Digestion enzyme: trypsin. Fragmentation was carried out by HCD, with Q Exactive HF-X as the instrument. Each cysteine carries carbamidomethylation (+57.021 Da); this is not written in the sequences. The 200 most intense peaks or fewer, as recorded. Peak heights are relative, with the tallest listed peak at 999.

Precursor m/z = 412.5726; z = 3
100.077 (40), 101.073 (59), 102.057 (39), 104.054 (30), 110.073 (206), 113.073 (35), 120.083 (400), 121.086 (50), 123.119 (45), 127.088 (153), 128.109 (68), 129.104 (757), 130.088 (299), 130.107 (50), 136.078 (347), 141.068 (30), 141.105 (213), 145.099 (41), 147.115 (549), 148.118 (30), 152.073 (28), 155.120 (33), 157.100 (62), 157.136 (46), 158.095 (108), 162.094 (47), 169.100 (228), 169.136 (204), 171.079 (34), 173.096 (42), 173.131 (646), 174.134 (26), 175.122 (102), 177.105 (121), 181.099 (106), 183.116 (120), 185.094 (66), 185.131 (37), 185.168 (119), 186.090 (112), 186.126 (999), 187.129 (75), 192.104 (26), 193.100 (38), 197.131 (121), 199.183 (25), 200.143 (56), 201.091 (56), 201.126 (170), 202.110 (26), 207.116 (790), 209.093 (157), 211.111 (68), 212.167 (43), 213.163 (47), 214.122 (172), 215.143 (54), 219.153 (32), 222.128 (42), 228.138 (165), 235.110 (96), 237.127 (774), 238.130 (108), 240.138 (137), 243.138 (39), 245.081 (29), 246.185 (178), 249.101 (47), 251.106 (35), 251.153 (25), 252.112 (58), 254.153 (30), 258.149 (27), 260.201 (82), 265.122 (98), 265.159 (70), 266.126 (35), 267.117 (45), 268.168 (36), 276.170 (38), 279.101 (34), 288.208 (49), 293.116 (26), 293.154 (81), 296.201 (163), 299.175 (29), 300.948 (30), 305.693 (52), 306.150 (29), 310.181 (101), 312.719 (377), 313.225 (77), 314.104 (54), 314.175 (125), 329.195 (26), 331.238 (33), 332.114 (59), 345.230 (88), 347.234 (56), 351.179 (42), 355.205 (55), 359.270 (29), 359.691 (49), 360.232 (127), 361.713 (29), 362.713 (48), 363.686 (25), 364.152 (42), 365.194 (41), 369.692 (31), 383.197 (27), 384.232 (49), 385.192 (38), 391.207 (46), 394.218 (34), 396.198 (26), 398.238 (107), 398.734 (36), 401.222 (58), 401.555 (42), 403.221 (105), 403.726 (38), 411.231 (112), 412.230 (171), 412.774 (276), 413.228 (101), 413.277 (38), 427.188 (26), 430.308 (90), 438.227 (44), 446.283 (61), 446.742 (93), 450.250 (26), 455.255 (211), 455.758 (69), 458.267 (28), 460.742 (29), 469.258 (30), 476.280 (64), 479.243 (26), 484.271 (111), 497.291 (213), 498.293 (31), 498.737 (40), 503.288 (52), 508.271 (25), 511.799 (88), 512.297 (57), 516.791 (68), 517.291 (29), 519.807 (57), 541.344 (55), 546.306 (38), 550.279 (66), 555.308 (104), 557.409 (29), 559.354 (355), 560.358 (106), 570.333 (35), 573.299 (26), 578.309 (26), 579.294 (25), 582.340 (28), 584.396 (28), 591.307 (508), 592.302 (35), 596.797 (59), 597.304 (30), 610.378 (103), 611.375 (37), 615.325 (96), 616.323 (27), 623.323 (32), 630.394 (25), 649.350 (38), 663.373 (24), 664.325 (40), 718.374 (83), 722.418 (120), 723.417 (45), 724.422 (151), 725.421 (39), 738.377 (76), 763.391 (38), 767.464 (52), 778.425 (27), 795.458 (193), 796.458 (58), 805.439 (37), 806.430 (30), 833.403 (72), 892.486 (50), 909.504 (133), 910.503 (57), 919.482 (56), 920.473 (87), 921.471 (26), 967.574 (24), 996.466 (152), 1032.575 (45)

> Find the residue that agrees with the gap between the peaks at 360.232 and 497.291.
Observed 137.059, residue mass 137.059, matched to histidine (H).

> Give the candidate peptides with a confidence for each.
  NVINANLHNVK, probability 99%

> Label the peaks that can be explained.
186.126 [a2], 129.104 [y1-18], 147.115 [y1], 130.088 [y1-17], 497.291 [y4], 455.255 [y8^2], 110.073 [immonium H], 795.458 [y7], 246.185 [y2], 214.122 [b2], 724.422 [y6], 909.504 [y8], 360.232 [y3], 610.378 [y5], 310.181 [b3-17], 446.742 [y8-17^2], 511.799 [y9^2], 187.129 [a2+i], 455.758 [y8^2+i], 796.458 [y7+i], 512.297 [y9^2+i], 910.503 [y8+i], 305.693 [y5^2], 503.288 [y9-17^2], 892.486 [y8-17], 130.107 [y1-18+i], 362.713 [y6^2], 725.421 [y6+i], 498.293 [y4+i], 148.118 [y1+i], 299.175 [int INA], 778.425 [y7-17], 479.243 [int NLHN]
Looks chimeric with: SIEKPVYDYAAHTR (4+, m/z 413.22): 175.122 [y1], 201.126 [b2], 276.170 [y2], 458.267 [b4], 484.271 [y4], 555.308 [y5], 718.374 [y6], 833.403 [y7], 996.466 [y8]